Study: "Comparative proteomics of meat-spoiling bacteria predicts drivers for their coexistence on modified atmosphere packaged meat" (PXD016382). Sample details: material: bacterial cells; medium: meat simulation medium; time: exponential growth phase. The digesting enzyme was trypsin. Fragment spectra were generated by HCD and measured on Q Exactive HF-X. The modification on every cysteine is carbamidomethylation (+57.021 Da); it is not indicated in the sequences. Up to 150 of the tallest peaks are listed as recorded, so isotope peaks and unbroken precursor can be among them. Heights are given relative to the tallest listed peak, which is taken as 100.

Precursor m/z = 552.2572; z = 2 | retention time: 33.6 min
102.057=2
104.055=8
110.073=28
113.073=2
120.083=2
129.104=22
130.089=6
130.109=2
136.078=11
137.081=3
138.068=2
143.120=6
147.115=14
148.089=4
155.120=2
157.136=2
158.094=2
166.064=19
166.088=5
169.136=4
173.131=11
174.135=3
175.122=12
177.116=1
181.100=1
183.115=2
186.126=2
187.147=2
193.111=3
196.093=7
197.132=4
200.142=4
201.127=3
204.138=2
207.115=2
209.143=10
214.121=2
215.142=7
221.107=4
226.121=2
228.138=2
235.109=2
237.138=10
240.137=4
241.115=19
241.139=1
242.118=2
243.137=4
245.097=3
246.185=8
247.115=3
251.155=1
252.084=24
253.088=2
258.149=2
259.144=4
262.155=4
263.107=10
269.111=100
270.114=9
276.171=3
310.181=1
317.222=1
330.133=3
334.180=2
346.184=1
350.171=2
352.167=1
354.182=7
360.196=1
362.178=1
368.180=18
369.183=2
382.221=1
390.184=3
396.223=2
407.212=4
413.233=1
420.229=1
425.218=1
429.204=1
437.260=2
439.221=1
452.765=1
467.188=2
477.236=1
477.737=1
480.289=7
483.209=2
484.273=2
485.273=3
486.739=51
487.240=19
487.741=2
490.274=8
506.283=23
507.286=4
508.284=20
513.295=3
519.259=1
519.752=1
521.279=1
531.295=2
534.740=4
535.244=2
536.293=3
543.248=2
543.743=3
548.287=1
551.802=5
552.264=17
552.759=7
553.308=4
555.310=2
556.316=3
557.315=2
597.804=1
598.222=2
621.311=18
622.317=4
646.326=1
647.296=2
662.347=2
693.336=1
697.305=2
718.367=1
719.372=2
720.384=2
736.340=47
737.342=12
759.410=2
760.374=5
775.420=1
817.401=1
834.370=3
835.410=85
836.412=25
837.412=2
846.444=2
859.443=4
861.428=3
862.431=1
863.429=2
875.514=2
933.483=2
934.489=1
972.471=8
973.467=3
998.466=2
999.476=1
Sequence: MHVDDVMTR
Conf.: 99%
Modifications: none
Precursor mass error: +9.0 ppm
Backbone bonds with an ion: 8 of 8
Peptide ends: one end was not made by the enzyme
Residues whose order the peaks leave open: none
Ions assigned:
ion	m/z
y1	175.122
y2	276.171
y3	407.212
y4	506.283
y5	621.311
y6	736.340
y7	835.410
y8	972.471
y8^2+	486.739
b2	269.111
b3	368.180
b4	483.209
b6	697.305
y1-17	158.094
y2-17	259.144
y3-17	390.184
y7-18	817.401
b3-18	350.171
a2	241.115
precursor-17^2+	543.743
precursor^2+	552.264
int HV-28	209.143
int HV	237.138
int VDD	330.133
int HVD	352.167
int VDDV	429.204
immonium M	104.055
immonium H	110.073
a2 isotope	242.118
b2 isotope	270.114
b3 isotope	369.183
y8^2+ isotope	487.240
y8^2+ 2nd isotope	487.741
y4 isotope	507.286
y5 isotope	622.317
y6 isotope	737.342
y7 isotope	836.412
y7 2nd isotope	837.412
y8 isotope	973.467